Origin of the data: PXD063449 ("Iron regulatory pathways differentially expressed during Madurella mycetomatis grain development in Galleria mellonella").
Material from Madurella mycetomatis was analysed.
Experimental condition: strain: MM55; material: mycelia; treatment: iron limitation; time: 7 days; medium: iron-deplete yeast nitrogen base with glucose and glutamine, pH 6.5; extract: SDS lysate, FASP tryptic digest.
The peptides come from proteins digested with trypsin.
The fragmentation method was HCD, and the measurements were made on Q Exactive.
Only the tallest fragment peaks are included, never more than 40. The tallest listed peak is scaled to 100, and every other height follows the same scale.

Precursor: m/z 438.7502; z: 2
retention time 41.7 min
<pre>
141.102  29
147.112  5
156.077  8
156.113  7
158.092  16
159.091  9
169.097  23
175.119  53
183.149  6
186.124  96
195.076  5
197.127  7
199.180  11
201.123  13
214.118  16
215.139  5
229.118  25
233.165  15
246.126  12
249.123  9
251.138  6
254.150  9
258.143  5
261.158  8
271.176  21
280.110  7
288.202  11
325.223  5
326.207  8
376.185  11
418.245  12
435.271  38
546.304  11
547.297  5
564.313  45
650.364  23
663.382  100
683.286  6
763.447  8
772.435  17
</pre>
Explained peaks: 175.119 (y(1)+); 288.202 (y(2)+); 435.271 (y(3)+); 564.313 (y(4)+); 663.382 (y(5)+); 214.118 (b(2)+); 158.092 (y(1)-NH3+); 271.176 (y(2)-NH3+); 418.245 (y(3)-NH3+); 546.304 (y(4)-H2O+); 186.124 (a(2)+); 201.123 (internal-VE-CO); 229.118 (internal-VE); 233.165 (internal-FL-CO); 261.158 (internal-FL); 376.185 (internal-VEF)
Candidate: NVVEFLR
Posterior probability: 0.99
Explained intensity: 68%
Backbone bonds with an ion: 5 of 6
Protein match: Protein transport protein Sec24-like CEF (MMYC01_203829, A0A175WBX8)
Taxon: Madurella mycetomatis